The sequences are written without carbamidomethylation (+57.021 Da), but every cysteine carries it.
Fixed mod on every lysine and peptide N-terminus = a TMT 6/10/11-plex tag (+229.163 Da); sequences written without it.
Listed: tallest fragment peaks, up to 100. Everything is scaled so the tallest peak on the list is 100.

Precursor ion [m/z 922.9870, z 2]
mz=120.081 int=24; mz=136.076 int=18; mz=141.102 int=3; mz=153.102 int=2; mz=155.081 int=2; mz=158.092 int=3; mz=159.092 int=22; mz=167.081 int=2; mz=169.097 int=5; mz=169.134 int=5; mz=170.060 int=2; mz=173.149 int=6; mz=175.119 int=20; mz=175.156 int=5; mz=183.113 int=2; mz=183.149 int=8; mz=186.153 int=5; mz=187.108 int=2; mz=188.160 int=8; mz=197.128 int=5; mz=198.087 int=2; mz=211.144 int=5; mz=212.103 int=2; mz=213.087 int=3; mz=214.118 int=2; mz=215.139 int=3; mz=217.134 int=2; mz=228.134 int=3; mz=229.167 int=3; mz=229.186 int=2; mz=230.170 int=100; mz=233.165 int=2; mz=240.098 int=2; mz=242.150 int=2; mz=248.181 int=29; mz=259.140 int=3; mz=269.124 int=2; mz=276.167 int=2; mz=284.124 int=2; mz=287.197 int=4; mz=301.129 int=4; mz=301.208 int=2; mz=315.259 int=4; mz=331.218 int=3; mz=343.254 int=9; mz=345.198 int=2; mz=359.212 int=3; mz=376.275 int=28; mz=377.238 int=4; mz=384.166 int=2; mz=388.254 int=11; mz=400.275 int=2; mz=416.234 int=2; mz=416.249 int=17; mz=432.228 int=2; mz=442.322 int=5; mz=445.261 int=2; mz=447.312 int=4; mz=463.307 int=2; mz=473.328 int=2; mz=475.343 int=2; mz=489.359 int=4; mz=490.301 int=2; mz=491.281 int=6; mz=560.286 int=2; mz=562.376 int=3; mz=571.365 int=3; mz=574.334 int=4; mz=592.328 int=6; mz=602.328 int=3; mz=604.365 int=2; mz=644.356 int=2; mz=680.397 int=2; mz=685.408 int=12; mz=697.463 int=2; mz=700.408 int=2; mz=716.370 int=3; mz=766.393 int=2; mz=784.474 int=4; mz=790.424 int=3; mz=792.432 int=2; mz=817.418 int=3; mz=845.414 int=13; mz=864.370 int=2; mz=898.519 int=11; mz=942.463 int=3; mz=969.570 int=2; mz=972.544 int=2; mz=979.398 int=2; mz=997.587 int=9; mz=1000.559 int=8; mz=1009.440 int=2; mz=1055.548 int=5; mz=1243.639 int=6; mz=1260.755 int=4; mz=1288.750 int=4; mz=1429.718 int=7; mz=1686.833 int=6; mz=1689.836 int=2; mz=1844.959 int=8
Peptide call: WWGGEPIWNTLTR (confident, 99%)
Modified residues: only the fixed ones | Monoisotopic mass: 1843.9572 Da | Explained intensity: 42% | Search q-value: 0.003 | Residues whose order the peaks leave open: W8-N9, T10-L11
Labelled peaks: y1-NH3 158.092, imm(W) 159.092, y1 175.119, intact tag 230.170, y2-NH3 259.140, y2 276.167, int GEP 284.124, int WGG 301.129, a1 388.254, b1 416.249, y4 490.301, a2 574.334, b2 602.328, b4 716.370, y6 790.424, a5 817.418, b5 845.414, b6 942.463, y8 1000.559, b7 1055.548, y11 1243.639, y12 1429.718, precursor 1844.959

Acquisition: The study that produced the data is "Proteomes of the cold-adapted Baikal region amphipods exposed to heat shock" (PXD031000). Conditions of this sample: organism: Eulimnogammarus verrucosus; material: whole body; mixed conditions: heat shock (24.6 °C, 24 h), control 6 °C before and after exposition, pooled reference. The peptides come from proteins digested with trypsin. What were the spectra measured on? Q Exactive. Charge deconvolution was applied to those fragments whose charge was readable.